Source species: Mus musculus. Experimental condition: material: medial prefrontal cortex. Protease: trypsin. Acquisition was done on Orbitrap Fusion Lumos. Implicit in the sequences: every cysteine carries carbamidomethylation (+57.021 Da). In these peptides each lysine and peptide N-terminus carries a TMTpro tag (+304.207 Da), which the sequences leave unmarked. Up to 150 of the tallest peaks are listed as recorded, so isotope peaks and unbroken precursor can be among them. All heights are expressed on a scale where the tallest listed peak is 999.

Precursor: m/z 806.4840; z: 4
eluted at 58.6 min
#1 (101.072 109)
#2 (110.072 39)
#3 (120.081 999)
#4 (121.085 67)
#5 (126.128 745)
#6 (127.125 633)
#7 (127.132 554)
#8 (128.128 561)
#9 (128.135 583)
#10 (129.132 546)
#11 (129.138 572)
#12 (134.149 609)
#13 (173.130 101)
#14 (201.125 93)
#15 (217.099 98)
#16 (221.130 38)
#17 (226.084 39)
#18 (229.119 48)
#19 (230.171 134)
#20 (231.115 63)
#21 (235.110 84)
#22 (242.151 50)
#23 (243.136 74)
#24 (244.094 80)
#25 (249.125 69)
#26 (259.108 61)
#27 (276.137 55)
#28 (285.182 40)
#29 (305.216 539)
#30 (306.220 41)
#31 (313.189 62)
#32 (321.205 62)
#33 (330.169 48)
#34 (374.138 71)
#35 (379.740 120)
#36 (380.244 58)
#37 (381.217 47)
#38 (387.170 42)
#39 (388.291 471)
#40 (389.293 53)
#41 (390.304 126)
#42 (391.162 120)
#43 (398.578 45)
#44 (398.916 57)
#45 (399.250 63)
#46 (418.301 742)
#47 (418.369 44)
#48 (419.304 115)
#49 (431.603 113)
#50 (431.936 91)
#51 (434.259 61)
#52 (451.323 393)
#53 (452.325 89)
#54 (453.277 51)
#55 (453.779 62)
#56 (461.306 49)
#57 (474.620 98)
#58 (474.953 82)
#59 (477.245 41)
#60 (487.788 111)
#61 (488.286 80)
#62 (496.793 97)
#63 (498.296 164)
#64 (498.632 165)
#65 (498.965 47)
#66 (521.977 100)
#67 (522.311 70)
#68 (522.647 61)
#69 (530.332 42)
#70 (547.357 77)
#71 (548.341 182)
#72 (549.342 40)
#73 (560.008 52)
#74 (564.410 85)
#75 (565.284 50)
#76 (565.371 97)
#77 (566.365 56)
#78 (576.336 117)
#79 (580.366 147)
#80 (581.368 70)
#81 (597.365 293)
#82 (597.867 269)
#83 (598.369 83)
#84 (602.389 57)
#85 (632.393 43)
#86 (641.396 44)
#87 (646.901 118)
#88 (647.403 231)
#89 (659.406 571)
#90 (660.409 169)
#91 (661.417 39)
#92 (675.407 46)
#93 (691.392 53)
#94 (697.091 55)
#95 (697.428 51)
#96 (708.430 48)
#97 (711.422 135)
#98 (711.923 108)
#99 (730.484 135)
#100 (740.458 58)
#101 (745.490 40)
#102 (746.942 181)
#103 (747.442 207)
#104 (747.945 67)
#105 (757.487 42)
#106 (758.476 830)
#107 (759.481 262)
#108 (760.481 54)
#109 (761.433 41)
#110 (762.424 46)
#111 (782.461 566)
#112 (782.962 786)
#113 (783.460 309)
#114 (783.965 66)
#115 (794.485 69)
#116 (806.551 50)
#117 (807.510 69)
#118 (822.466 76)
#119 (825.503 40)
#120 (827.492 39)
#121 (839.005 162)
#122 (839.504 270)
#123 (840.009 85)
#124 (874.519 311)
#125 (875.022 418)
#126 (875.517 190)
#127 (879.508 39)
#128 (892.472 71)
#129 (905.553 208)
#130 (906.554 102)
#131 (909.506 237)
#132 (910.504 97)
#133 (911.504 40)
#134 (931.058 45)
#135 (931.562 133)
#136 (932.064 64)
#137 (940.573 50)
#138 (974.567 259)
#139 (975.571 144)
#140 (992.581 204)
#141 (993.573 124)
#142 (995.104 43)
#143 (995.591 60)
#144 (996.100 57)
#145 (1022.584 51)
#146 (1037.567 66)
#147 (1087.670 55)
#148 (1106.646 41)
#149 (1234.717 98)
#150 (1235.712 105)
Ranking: {"EMPVKVEAAIALQVLISNQEK": "near certain"}
Formula: C126[13C]21H251N29[15N]6O41S | Precursor mass error: +5.9 ppm | Intensity explained: 50% | Bonds covered: 17 of 20 | Organism: Mus musculus | Precursor neutral mass: 3221.907 Da
What each peak is:
451.32: y1
580.37: y2
708.43: y3
822.47: y4
909.51: y5
1022.58: y6
434.26: b1
761.43: b4
597.37: b5^2
646.90: b6^2
711.42: b7^2
746.94: b8^2
782.46: b9^2
839.01: b10^2
874.52: b11^2
931.06: b12^2
995.10: b13^2
691.39: y3-NH3
892.47: y5-NH3
313.19: internal-ALQ
101.07: Q immonium
305.22: whole tag
126.13: tag reporter
127.13: tag reporter
127.13: tag reporter
128.13: tag reporter
128.14: tag reporter
129.13: tag reporter
129.14: tag reporter
134.15: tag reporter
306.22: whole tag 13C
452.33: y1 13C
581.37: y2 13C
597.87: b5^2 13C
598.37: b5^2 13C2
711.92: b7^2 13C
747.44: b8^2 13C
747.95: b8^2 13C2
782.96: b9^2 13C
783.46: b9^2 13C2
783.97: b9^2 13C3
839.50: b10^2 13C
840.01: b10^2 13C2
875.02: b11^2 13C
875.52: b11^2 13C2
910.50: y5 13C
911.50: y5 13C2